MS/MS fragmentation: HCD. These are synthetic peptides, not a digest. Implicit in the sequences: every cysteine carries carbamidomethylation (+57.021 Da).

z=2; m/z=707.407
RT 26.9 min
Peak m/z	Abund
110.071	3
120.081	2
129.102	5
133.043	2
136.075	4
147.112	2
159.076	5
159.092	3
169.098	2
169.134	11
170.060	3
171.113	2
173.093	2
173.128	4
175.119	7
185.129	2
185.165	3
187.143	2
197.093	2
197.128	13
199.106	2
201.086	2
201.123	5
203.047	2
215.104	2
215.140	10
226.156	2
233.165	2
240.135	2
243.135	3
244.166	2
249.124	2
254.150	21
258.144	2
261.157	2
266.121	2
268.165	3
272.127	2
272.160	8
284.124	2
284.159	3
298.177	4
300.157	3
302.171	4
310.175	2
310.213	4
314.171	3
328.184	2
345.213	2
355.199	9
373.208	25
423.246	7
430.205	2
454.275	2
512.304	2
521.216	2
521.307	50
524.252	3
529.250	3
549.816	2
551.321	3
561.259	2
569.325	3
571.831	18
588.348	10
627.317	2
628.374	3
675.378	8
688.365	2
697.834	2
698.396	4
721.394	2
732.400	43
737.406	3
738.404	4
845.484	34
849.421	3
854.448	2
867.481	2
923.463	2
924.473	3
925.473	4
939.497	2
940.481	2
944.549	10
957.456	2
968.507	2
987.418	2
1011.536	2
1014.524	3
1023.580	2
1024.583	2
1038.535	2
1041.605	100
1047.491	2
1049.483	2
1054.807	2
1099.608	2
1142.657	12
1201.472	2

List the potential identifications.
ASITPVLGSPSTKR (confidence 99%)

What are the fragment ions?
- 159.08: b(2)
- 169.13: internal PV-CO
- 171.11: internal LG
- 173.13: internal SI-CO
- 175.12: y(1)
- 187.14: internal IT-CO
- 197.13: internal PV
- 199.11: internal TP
- 201.12: internal SI
- 215.14: internal IT
- 240.14: internal LGS-H2O
- 244.17: a(3)
- 254.15: b(3)-H2O
- 258.14: internal LGS
- 272.16: b(3)
- 284.16: internal SIT-H2O
- 298.18: internal TPV
- 302.17: internal SIT
- 310.21: internal PVL
- 345.21: a(4)
- 355.20: b(4)-H2O
- 373.21: b(4)
- 423.25: y(8)^2
- 512.30: y(10)-H2O^2
- 521.31: y(10)^2
- 551.32: b(6)-H2O
- 569.33: b(6)
- 571.83: y(11)^2
- 588.35: y(5)
- 628.37: y(12)^2
- 675.38: y(6)
- 698.40: precursor-H2O^2
- 732.40: y(7)
- 845.48: y(8)
- 944.55: y(9)
- 1024.58: y(10)-NH3
- 1041.61: y(10)
- 1142.66: y(11)

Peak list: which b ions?
b2, b3, b4 and b6.

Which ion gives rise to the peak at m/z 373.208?
m/z 373.208 is b(4): the first 4 residues (ASIT), charge 1+.

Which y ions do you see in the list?
y1, y5, y6, y7, y8, y9, y10, y11 and y12.